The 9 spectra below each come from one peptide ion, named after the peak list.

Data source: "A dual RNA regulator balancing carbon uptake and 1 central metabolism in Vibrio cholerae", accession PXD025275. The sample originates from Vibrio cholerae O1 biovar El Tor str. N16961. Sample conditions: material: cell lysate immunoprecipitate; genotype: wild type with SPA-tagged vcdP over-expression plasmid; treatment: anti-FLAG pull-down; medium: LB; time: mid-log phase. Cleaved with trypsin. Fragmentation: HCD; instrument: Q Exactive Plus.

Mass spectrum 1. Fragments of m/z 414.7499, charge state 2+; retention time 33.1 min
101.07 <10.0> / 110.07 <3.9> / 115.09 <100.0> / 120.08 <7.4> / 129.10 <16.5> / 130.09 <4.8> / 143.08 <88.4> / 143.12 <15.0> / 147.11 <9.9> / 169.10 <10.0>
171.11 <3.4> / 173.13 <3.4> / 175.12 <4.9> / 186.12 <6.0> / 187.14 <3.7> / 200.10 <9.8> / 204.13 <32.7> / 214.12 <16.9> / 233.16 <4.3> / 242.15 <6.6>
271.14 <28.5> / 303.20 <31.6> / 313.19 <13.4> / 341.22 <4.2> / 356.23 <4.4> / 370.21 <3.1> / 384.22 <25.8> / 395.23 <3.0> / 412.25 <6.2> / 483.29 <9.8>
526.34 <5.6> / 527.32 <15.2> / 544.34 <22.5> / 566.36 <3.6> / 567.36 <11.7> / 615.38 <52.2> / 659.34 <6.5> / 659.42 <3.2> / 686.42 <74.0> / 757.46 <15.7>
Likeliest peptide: AAAAQLVGK (confident)
Molecular formula: C36H65N11O11
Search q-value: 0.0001
Precursor neutral mass: 827.485 Da
Residues whose order the peaks leave open: Q5-L6
Assignments: 101.07 (immonium Q), 115.09 (a2), 129.10 (y1-18), 130.09 (y1-17), 143.08 (b2), 147.11 (y1), 186.12 (a3), 200.10 (internal-AQ), 204.13 (y2), 214.12 (b3), 242.15 (internal-QL), 271.14 (internal-AAQ), 303.20 (y3), 313.19 (internal-AQL), 341.22 (internal-QLV), 384.22 (internal-AAQL), 412.25 (internal-AQLV), 527.32 (y5-17), 544.34 (y5), 615.38 (y6), 686.42 (y7), 757.46 (y8)

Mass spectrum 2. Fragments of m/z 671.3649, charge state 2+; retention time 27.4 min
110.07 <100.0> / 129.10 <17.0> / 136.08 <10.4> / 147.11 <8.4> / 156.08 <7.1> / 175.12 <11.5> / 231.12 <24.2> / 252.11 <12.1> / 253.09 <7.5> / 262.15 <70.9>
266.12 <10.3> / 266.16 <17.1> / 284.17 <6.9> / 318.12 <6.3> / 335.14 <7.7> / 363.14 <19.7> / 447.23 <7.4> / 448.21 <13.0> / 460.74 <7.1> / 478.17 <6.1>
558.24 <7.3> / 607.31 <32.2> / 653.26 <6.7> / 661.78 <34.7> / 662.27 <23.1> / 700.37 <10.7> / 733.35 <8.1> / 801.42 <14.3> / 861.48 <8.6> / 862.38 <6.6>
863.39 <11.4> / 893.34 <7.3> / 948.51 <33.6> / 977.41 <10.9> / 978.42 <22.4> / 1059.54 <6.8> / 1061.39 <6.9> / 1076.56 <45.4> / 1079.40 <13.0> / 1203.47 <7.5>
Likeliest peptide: KHQSSTSGGLIAR (probable)
Molecular formula: C55H96N20O19
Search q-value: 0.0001
Precursor neutral mass: 1340.715 Da
Residues whose order the peaks leave open: S4-A12
Assignments: 110.07 (immonium H), 175.12 (y1), 266.16 (b2), 607.31 (y12^2+), 948.51 (y10), 1059.54 (y11-17), 1076.56 (y11)

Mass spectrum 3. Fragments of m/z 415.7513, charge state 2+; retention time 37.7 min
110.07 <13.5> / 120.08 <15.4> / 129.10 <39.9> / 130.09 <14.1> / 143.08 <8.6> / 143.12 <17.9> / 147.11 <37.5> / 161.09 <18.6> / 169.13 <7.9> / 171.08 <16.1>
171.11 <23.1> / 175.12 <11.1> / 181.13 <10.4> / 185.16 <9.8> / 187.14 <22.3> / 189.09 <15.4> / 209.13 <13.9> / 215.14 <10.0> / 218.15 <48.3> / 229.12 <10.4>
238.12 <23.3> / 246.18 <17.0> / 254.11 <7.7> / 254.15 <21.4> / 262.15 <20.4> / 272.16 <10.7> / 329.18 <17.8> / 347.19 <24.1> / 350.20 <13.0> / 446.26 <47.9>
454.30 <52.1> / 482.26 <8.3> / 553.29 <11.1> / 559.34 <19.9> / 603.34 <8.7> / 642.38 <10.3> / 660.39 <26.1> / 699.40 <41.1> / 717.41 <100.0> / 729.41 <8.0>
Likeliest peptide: IGTIVEAK (confident)
Molecular formula: C37H67N9O12
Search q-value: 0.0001
Precursor neutral mass: 829.488 Da
Residues whose order the peaks leave open: none
Assignments: 129.10 (y1-18), 130.09 (y1-17), 143.12 (a2), 147.11 (y1), 171.11 (b2), 187.14 (internal-TI-28), 215.14 (internal-TI), 218.15 (y2), 229.12 (internal-VE), 254.15 (b3-18), 272.16 (b3), 329.18 (y3-18), 347.19 (y3), 350.20 (y7-18^2+), 446.26 (y4), 559.34 (y5), 642.38 (y6-18), 660.39 (y6), 699.40 (y7-18), 717.41 (y7)

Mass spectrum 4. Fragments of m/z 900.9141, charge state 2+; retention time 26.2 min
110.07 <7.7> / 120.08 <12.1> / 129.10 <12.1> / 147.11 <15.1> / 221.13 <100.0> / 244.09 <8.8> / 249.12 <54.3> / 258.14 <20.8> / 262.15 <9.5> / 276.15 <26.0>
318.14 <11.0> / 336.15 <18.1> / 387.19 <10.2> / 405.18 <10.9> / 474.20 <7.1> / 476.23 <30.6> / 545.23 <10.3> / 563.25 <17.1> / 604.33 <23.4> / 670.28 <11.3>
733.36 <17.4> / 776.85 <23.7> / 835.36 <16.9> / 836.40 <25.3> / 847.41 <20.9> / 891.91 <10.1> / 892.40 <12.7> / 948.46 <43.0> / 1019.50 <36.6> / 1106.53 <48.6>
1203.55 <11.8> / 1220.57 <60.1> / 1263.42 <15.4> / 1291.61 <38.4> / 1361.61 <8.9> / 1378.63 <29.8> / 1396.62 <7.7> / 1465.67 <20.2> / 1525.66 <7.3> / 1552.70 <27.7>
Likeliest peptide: TFSSSANSATNEKAEEK (confident)
Molecular formula: C73H117N21O32
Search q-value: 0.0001
Precursor neutral mass: 1799.814 Da
Residues whose order the peaks leave open: T1-F2, N11-E12
Assignments: 120.08 (immonium F), 129.10 (y1-18), 147.11 (y1), 221.13 (a2), 244.09 (internal-NE), 249.12 (b2), 258.14 (y2-18), 276.15 (y2), 318.14 (b3-18), 336.15 (b3), 476.23 (y4), 563.25 (b6-18), 604.33 (y5), 776.85 (y15^2+), 835.36 (b9-18), 847.41 (y7), 891.91 (prec-18^2+), 892.40 (prec-17^2+), 948.46 (y8), 1019.50 (y9), 1106.53 (y10), 1203.55 (y11-17), 1220.57 (y11), 1291.61 (y12), 1361.61 (y13-17), 1378.63 (y13), 1396.62 (b14), 1465.67 (y14), 1525.66 (b15), 1552.70 (y15)

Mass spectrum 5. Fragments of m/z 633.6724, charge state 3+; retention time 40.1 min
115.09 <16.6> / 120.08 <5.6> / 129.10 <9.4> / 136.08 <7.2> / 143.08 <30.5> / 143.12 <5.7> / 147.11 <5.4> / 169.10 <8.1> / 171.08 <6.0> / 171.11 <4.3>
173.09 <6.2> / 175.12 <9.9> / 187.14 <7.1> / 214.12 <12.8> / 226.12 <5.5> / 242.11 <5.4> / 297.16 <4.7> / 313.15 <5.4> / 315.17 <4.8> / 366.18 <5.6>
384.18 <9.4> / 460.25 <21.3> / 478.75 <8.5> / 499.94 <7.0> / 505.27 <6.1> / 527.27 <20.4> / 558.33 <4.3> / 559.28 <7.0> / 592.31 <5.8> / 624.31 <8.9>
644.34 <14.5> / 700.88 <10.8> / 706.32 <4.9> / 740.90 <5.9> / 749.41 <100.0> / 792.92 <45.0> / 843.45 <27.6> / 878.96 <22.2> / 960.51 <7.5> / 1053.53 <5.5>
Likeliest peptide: AAATSPLGNRPSTAVSAATR (probable)
Molecular formula: C78H135N27O28
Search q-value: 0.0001
Precursor neutral mass: 1897.995 Da
Residues whose order the peaks leave open: G8-R10, P11-V15, S16-T19
Assignments: 115.09 (a2), 143.08 (b2), 143.12 (internal-LG-28), 171.11 (internal-LG), 173.09 (internal-AT), 175.12 (y1), 214.12 (b3), 297.16 (b4-18), 315.17 (b4), 384.18 (b5-18), 505.27 (y5), 644.34 (y13^2+), 700.88 (y14^2+), 740.90 (y15-17^2+), 749.41 (y15^2+), 792.92 (y16^2+), 843.45 (y17^2+), 878.96 (y18^2+), 960.51 (y10)

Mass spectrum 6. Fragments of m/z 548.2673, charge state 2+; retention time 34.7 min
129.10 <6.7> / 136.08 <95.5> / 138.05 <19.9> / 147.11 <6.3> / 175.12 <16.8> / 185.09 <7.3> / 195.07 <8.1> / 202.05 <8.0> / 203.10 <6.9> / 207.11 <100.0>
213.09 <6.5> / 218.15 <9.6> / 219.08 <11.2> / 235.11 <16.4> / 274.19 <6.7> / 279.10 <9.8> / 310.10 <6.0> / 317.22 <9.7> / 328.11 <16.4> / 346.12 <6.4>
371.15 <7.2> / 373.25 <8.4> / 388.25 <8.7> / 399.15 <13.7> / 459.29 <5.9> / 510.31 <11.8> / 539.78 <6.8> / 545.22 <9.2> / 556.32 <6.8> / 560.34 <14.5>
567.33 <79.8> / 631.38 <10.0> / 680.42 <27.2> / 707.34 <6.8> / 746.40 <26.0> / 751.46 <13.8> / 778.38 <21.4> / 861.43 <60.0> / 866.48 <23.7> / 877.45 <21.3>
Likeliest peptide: AM[+15.9949]VAQFQER (probable)
Molecular formula: C46H74N14O15S
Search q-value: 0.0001
Precursor neutral mass: 1094.520 Da
Residues whose order the peaks leave open: A1-M2, Q5-E8
Assignments: 175.12 (y1), 219.08 (b2), 707.34 (y5), 778.38 (y6), 877.45 (y7)

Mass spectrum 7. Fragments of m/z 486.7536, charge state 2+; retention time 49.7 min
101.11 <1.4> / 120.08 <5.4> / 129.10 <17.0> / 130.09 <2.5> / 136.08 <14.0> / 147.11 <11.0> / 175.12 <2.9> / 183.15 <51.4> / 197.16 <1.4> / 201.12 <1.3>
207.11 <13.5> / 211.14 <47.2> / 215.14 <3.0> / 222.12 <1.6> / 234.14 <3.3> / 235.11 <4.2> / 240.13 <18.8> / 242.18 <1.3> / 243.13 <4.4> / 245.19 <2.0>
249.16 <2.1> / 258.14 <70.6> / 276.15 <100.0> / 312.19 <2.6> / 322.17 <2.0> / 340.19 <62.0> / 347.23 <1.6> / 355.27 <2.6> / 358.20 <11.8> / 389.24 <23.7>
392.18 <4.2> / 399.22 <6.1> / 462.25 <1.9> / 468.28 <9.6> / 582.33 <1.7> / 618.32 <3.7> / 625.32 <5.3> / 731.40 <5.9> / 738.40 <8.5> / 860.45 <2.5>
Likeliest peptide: AYLYDISK (probable)
Molecular formula: C46H69N9O14
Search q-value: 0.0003
Precursor neutral mass: 971.493 Da
Residues whose order the peaks leave open: A1-Y2
Assignments: 101.11 (immonium K), 129.10 (y1-18), 130.09 (y1-17), 136.08 (immonium Y), 147.11 (y1), 207.11 (a2), 234.14 (y2), 235.11 (b2), 347.23 (y3), 462.25 (y4), 625.32 (y5), 738.40 (y6)

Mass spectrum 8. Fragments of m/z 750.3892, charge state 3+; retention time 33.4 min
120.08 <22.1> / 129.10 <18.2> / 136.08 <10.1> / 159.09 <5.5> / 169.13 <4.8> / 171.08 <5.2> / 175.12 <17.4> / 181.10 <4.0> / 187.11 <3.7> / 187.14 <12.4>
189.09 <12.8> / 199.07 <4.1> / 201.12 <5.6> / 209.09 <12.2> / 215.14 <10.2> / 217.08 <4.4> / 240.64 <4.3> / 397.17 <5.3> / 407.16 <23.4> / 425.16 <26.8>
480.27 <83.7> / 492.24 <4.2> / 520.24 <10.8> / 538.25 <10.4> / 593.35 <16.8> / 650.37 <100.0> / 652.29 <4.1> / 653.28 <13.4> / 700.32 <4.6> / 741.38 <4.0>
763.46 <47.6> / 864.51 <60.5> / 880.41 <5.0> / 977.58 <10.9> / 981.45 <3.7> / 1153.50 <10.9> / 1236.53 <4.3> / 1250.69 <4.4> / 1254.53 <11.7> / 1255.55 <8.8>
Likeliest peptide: QPDTLDVETGDTLTIGIPAHR (probable)
Molecular formula: C96H157N27O35
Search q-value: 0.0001
Precursor neutral mass: 2248.146 Da
Residues whose order the peaks leave open: Q1-T9, G10-T12, P18-H20
Assignments: 175.12 (y1), 187.14 (internal-TL-28), 189.09 (internal-DT-28), 199.07 (internal-DT-18), 209.09 (b2-17), 215.14 (internal-TL), 217.08 (internal-DT), 240.64 (y4^2+), 425.16 (b4-17), 480.27 (y4), 538.25 (b5-17), 593.35 (y5), 650.37 (y6), 653.28 (b6-17), 763.46 (y7), 864.51 (y8), 880.41 (b8-18), 977.58 (y9), 981.45 (b9-18), 1153.50 (b11-18), 1250.69 (y12)

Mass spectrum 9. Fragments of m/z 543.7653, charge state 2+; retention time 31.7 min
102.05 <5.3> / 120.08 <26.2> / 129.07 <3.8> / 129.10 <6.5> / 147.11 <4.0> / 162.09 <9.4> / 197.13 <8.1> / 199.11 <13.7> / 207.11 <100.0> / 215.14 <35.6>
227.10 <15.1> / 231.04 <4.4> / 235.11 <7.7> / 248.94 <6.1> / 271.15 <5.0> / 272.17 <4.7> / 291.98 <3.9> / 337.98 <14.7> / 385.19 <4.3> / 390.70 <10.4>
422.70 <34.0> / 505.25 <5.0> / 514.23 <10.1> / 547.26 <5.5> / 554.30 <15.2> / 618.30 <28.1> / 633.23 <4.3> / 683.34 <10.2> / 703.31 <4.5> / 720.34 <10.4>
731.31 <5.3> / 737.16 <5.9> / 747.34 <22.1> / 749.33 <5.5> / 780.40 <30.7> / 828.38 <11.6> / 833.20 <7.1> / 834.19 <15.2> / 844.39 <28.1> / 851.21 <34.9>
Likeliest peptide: EIPEAM[+15.9949]QPR (confident)
Molecular formula: C45H75N13O16S
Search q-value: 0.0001
Precursor neutral mass: 1085.516 Da
Residues whose order the peaks leave open: E1-I2, M6-Q7, P8-R9
Assignments: 102.05 (a1), 215.14 (a2), 272.17 (y2), 390.70 (y7-64^2+), 422.70 (y7^2+), 547.26 (y4), 554.30 (y5-64), 618.30 (y5), 683.34 (y6-64), 747.34 (y6), 780.40 (y7-64), 844.39 (y7)